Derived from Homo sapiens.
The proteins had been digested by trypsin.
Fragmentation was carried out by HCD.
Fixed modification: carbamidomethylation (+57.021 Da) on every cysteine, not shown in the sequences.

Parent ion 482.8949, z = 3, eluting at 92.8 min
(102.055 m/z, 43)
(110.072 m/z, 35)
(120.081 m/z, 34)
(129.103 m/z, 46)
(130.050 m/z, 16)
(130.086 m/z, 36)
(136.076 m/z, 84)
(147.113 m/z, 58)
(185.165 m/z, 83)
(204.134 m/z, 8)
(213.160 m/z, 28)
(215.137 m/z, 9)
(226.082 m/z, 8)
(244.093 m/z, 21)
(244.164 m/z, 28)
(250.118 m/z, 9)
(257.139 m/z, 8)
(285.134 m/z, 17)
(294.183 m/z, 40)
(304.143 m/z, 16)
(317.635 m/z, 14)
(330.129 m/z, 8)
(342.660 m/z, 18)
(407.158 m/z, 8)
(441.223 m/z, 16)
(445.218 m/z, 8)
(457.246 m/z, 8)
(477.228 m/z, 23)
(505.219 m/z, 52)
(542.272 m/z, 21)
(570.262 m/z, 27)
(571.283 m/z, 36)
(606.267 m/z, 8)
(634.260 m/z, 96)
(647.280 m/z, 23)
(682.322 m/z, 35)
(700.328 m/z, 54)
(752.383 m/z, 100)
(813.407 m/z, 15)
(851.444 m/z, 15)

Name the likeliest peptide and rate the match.
RM(ox)SNELENYFK
Match confidence: firm
Lower-ranked matches: none found

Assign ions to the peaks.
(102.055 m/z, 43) imm E
(110.072 m/z, 35) ?
(120.081 m/z, 34) imm F
(129.103 m/z, 46) y1-H2O
(130.050 m/z, 16) ?
(130.086 m/z, 36) y1-NH3
(136.076 m/z, 84) imm Y
(147.113 m/z, 58) y1
(185.165 m/z, 83) ?
(204.134 m/z, 8) ?
(213.160 m/z, 28) ?
(215.137 m/z, 9) ?
(226.082 m/z, 8) internal NE-H2O
(244.093 m/z, 21) internal NE
(244.164 m/z, 28) ?
(250.118 m/z, 9) ?
(257.139 m/z, 8) ?
(285.134 m/z, 17) ?
(294.183 m/z, 40) y2
(304.143 m/z, 16) b2
(317.635 m/z, 14) b5++
(330.129 m/z, 8) ?
(342.660 m/z, 18) ?
(407.158 m/z, 8) internal ENY
(441.223 m/z, 16) b4-CH4SO
(445.218 m/z, 8) ?
(457.246 m/z, 8) y3
(477.228 m/z, 23) ?
(505.219 m/z, 52) b4
(542.272 m/z, 21) ?
(570.262 m/z, 27) b5-CH4SO
(571.283 m/z, 36) y4
(606.267 m/z, 8) a5
(634.260 m/z, 96) b5
(647.280 m/z, 23) ?
(682.322 m/z, 35) y5-H2O
(700.328 m/z, 54) y5
(752.383 m/z, 100) ?
(813.407 m/z, 15) y6
(851.444 m/z, 15) ?

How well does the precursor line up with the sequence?
Calculated m/z: 482.8942; error: +1.4 ppm.

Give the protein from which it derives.
M-phase-specific PLK1-interacting protein (MPLKIP, Q8TAP9), residues 131 to 141.

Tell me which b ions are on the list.
b2, b4 and b5.

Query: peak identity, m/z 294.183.
The m/z 294.183 peak is y2, meaning the last 2 residues (FK), charge 1+.